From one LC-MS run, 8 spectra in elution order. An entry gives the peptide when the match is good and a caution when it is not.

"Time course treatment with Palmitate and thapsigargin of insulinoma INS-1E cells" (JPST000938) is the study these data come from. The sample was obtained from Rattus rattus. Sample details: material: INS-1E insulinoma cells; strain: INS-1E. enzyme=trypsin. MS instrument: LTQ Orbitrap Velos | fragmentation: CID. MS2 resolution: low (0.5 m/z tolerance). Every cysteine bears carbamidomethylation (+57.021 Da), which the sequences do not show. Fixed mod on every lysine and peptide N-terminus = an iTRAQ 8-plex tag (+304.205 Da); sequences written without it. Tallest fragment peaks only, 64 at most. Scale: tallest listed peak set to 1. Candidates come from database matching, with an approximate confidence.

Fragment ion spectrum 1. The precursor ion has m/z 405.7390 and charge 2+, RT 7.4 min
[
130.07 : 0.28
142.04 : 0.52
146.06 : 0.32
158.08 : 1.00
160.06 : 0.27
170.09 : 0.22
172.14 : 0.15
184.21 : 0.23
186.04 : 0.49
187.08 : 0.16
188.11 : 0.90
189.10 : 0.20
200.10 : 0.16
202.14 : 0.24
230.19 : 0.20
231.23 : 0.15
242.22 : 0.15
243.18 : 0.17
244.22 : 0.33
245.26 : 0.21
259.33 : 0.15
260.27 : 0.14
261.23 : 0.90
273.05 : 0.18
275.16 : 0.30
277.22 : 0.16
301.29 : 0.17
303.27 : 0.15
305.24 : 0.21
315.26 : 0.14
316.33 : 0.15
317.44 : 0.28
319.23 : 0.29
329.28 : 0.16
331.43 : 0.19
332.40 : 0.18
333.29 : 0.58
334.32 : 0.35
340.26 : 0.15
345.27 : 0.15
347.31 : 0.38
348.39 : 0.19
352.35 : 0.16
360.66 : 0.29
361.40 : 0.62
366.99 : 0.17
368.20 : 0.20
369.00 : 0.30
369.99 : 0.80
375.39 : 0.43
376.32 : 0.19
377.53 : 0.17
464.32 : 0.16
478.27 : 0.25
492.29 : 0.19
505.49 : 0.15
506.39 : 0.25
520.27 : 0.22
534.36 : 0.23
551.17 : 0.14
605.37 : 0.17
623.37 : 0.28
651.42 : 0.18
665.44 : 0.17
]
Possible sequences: no peptide assigned
Measured neutral mass: 809.463 Da

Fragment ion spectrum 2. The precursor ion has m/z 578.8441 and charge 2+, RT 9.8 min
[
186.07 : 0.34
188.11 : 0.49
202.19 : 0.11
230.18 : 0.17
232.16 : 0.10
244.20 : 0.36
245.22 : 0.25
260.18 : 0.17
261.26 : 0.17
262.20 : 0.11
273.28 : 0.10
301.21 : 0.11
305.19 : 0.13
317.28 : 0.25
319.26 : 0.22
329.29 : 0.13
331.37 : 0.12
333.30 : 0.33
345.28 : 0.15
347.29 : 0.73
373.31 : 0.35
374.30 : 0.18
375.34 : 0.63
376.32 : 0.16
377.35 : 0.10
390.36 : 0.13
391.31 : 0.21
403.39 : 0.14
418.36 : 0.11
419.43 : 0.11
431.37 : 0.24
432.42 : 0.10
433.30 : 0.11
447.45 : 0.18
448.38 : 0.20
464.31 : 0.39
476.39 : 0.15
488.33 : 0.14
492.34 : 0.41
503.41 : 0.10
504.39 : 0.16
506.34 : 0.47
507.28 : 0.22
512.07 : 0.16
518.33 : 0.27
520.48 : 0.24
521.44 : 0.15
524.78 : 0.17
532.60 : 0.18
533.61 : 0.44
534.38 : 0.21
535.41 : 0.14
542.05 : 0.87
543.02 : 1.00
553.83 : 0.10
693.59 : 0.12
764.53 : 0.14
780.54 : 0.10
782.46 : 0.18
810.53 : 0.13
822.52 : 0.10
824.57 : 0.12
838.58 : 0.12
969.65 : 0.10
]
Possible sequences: unassigned
Measured neutral mass: 1155.674 Da

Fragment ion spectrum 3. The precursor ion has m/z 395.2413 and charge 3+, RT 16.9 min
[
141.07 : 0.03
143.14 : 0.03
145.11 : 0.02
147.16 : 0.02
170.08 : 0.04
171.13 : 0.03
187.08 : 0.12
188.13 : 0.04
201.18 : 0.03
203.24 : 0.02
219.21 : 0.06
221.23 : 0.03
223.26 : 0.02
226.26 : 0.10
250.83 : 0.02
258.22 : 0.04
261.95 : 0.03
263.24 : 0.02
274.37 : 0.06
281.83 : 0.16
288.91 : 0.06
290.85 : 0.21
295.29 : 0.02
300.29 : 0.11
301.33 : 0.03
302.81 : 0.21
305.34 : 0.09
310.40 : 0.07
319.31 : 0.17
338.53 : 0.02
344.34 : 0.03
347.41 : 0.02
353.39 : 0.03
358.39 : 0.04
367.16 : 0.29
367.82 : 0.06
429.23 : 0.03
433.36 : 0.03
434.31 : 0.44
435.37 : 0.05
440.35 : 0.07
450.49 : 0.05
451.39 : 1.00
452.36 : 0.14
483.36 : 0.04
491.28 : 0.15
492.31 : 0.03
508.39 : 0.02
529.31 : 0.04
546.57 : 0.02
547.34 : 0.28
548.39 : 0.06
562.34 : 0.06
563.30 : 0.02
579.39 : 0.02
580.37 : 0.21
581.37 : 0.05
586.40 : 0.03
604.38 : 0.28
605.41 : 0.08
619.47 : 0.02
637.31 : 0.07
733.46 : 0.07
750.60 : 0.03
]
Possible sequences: no peptide assigned
Measured neutral mass: 1182.702 Da

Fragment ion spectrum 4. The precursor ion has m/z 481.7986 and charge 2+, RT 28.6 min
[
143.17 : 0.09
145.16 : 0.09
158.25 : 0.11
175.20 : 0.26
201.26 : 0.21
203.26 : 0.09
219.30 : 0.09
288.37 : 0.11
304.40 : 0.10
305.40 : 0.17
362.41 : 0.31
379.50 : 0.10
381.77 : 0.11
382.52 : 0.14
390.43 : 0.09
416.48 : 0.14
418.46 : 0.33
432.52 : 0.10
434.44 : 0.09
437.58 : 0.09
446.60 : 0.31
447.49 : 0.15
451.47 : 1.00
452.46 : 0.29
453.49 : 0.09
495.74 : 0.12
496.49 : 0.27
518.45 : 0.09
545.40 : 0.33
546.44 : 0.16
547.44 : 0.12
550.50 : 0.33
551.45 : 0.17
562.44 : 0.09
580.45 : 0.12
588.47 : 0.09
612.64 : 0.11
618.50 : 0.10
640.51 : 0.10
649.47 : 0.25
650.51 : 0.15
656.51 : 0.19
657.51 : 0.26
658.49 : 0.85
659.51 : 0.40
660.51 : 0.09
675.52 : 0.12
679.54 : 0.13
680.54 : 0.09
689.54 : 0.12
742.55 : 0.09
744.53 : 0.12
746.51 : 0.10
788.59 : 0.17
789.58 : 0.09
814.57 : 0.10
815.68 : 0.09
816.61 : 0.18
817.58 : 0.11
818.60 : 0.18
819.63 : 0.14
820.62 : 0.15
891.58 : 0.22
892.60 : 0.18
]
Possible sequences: no confident match
Measured neutral mass: 961.583 Da

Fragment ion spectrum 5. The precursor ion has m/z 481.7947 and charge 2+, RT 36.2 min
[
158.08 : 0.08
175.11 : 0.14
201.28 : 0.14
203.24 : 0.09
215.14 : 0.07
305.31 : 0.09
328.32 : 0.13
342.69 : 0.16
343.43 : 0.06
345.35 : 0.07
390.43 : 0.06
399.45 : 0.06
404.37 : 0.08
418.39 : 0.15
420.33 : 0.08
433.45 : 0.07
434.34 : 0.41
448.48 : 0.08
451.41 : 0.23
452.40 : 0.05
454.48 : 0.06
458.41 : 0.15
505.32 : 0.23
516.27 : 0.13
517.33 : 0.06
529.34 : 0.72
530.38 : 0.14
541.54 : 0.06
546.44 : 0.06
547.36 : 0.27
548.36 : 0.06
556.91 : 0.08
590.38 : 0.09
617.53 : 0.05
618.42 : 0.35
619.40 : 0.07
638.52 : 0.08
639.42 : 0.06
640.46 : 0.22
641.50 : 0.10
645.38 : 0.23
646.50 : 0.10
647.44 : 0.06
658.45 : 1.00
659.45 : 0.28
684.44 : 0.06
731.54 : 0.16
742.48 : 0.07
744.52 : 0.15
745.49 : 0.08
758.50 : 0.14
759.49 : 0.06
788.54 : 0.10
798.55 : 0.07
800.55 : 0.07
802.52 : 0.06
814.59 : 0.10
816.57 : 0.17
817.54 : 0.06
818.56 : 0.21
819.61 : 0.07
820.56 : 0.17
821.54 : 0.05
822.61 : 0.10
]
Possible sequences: unidentified
Measured neutral mass: 961.575 Da

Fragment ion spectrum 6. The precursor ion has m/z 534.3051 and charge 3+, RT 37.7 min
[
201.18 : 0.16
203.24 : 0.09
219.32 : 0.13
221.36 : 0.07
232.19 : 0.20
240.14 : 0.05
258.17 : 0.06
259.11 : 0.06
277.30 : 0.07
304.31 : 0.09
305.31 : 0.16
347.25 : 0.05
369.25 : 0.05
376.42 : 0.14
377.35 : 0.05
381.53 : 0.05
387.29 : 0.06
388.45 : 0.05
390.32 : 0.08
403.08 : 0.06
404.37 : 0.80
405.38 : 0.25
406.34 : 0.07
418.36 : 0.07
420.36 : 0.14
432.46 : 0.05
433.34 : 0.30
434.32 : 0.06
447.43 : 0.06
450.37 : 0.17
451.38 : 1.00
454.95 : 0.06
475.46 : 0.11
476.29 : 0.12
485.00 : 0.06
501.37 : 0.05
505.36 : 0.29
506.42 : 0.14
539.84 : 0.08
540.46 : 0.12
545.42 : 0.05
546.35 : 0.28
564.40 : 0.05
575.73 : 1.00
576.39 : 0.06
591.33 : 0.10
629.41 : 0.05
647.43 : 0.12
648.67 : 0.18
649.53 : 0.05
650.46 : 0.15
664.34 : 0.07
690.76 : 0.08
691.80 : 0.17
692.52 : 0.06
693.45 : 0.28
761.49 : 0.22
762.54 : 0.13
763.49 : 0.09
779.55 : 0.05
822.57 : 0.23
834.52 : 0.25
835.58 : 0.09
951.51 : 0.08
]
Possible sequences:
* QLFEEQAK 0.80
* another sequence or form 0.20
Measured neutral mass: 1599.893 Da
Matched peaks: 575.73 -> b7++ | 451.38 -> y1 | 433.34 -> b1 | 505.36 -> y2-NH3 | 693.45 -> b3 | 546.35 -> b2 | 822.57 -> b4 | 761.49 -> y4-H2O | 650.46 -> y3 | 762.54 -> y4-H2O isotope | 540.46 -> b6++ | 476.29 -> b5++ | 390.32 -> y4++ | 951.51 -> b5 | 454.95 -> y5++ | 779.55 -> y4

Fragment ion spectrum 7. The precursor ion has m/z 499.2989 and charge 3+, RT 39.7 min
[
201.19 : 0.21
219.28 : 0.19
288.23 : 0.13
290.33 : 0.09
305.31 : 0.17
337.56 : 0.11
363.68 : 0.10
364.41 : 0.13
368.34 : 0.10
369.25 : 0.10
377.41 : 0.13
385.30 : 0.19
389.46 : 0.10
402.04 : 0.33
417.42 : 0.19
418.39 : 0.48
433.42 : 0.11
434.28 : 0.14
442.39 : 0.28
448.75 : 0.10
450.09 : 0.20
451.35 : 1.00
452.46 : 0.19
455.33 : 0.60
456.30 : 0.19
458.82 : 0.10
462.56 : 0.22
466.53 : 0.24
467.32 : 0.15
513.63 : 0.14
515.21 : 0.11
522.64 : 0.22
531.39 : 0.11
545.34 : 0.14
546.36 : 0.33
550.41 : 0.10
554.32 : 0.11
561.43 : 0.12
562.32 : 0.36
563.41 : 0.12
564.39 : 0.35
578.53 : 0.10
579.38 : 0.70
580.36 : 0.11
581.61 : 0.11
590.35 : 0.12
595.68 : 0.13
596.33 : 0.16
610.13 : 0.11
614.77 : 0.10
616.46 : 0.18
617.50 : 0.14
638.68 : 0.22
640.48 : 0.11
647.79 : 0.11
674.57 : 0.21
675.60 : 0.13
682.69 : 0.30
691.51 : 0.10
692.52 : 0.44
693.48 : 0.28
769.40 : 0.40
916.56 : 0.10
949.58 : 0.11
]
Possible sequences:
* QQIEELK 0.85
* another sequence or form 0.15
Modified residues: only the fixed ones
Formula: C52[13C]14H114N16[15N]2O20
Measured neutral mass: 1494.875 Da
Residues whose order the peaks leave open: Q1-Q2
Matched peaks: 451.35 -> y1 | 564.39 -> y2 | 402.04 -> b4++ | 546.36 -> y2-H2O | 674.57 -> b3 | 452.46 -> y1 isotope | 434.28 -> y1-NH3 | 561.43 -> b2 | 433.42 -> b1 or y1-H2O

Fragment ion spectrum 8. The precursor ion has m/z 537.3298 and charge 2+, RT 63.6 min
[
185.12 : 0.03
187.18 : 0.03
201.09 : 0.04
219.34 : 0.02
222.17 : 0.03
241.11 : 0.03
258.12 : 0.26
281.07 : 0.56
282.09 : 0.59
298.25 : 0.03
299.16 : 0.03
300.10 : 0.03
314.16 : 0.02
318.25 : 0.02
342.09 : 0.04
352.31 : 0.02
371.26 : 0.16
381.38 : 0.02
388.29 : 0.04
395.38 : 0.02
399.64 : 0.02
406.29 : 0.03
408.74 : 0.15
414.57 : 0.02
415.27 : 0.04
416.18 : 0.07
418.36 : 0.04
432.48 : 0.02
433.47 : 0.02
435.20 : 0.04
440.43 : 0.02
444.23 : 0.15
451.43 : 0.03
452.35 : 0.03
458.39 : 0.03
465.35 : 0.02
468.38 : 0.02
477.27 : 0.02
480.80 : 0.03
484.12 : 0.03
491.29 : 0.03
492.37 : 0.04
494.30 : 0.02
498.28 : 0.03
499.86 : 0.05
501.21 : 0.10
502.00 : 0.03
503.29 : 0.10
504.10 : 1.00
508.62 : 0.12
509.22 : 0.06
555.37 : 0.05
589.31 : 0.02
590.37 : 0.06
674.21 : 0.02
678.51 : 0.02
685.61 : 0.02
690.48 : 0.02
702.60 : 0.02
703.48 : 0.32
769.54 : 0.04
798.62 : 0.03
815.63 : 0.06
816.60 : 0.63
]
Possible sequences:
* TLSPVPR 0.50
* another sequence or form 0.50
Measured neutral mass: 1072.645 Da
Matched peaks: 703.48 -> b4 | 371.26 -> y3 | 501.21 -> b2-H2O | 555.37 -> y5 | 406.29 -> b1 | 491.29 -> a2 | 468.38 -> y4